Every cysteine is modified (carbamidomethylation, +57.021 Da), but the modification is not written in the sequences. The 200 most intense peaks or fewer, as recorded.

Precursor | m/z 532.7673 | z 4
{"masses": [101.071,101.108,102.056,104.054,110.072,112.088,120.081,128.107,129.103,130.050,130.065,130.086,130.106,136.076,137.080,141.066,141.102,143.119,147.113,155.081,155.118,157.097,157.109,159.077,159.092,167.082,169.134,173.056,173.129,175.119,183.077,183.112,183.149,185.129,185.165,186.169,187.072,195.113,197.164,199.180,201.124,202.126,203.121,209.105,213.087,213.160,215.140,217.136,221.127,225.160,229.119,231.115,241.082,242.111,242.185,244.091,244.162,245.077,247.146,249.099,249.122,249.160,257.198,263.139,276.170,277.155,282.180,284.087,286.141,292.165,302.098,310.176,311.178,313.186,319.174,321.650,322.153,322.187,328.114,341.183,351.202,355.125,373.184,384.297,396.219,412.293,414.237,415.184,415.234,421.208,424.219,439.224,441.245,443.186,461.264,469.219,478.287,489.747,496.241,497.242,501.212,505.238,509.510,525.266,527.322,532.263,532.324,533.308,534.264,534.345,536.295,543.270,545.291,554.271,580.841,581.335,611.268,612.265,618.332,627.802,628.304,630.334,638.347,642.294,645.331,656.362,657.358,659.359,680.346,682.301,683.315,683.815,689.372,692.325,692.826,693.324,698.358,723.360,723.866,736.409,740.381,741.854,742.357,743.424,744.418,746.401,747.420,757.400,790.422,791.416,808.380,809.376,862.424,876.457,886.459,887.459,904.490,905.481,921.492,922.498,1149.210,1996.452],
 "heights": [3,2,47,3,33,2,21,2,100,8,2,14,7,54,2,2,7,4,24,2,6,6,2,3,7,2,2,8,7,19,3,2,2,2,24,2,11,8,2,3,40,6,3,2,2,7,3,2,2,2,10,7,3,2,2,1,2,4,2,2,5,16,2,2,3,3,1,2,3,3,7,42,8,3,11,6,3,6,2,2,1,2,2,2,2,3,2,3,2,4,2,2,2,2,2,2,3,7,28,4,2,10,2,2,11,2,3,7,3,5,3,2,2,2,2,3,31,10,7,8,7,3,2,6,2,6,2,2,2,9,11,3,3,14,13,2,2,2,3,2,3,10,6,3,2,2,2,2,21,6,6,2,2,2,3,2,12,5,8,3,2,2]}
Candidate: KLGLDETFKGVEEADGEYK
Probability correct: 99%
Also possible: none
Molecular formula: C94H146N22O34 | Matched intensity: 45% | Bonds covered: 14 of 18 | Measured neutral mass: 2127.040 Da
Fragment annotation: 147.113 -> y1, 310.176 -> y2, 439.224 -> y3, 496.241 -> y4, 611.268 -> y5, 682.301 -> y6, 242.185 -> b2, 412.293 -> b4, 527.322 -> b5, 656.362 -> b6, 757.400 -> b7, 904.490 -> b8, 545.291 -> b10 2+, 659.359 -> b12 2+, 723.866 -> b13 2+, 129.103 -> y1-H2O, 130.086 -> y1-NH3, 292.165 -> y2-H2O, 421.208 -> y3-H2O, 225.160 -> b2-NH3, 282.180 -> b3-NH3, 141.102 -> b3-H2O 2+, 638.347 -> b6-H2O, 740.381 -> b7-NH3, 886.459 -> b8-H2O, 536.295 -> b10-H2O 2+, 808.380 -> b15-NH3 2+, 101.108 -> a1, 384.297 -> a4, 244.091 -> int(ADG), 284.087 -> int(DGE-H2O), 286.141 -> int(GLD), 302.098 -> int(DGE), 414.237 -> int(KGVE), 415.184 -> int(GLDE), 102.056 -> immonium E, 120.081 -> immonium F, 136.076 -> immonium Y, 137.080 -> immonium Y iso1, 311.178 -> y2 iso1, 497.242 -> y4 iso1, 887.459 -> b8-H2O iso1

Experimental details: The biological material was derived from Neurospora crassa. Sample conditions: strain: FGSC 2489; genotype: wild type; medium: Vogel's salts, pre-grown on 2% sucrose; treatment: D-galacturonic acid + L-rhamnose; dose: 1 mM each; time: 2 minute. Proteins were subjected to digestion with trypsin. For these measurements the instrument was Q Exactive.